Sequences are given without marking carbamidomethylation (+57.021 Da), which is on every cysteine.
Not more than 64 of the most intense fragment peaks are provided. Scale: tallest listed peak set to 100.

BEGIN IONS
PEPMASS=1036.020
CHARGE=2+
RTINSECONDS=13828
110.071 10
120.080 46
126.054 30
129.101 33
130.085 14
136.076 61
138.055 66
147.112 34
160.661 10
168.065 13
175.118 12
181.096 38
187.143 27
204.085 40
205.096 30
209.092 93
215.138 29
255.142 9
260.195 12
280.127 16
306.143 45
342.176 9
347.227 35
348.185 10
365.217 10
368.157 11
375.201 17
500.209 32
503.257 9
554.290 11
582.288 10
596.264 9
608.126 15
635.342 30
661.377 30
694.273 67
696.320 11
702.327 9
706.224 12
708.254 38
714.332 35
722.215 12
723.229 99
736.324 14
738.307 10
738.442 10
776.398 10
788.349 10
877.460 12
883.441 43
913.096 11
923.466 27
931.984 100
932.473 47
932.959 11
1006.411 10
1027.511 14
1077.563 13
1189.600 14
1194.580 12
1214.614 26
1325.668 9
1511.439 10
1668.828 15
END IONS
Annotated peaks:
| m/z | ion |
|---|---|
| 147.112 | y(1) |
| 260.195 | y(2) |
| 347.227 | y(3) |
| 661.377 | y(6) |
| 776.398 | y(7) |
| 877.460 | y(8) |
| 1077.563 | y(10) |
| 1214.614 | y(11) |
| 1668.828 | y(15) |
| 883.441 | y(16)++ |
| 931.984 | y(17)++ |
| 209.092 | b(2) |
| 306.143 | b(3) |
| 1194.580 | b(11) |
| 129.101 | y(1)-H2O |
| 130.085 | y(1)-NH3 |
| 1325.668 | y(12)-NH3 |
| 923.466 | y(17)-NH3++ |
| 181.096 | a(2) |
| 1027.511 | p-NH3++ |
| 110.071 | Imm-H |
Leading candidate: (-17.03)-QPPPPTQQHSITDNSLSLK
ID confidence: 90%
Modifications: cyclisation to pyroglutamate on the N-terminus
Formula: C90H143N25O31
Monoisotopic mass: 2070.0382 Da
Order taken from the database: Q1-P2, P5-Q8, S10-I11, N14-L16

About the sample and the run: The sample is from Homo sapiens. Experimental condition: material: ejaculated spermatozoa. Tandem mass spectra were obtained by HCD.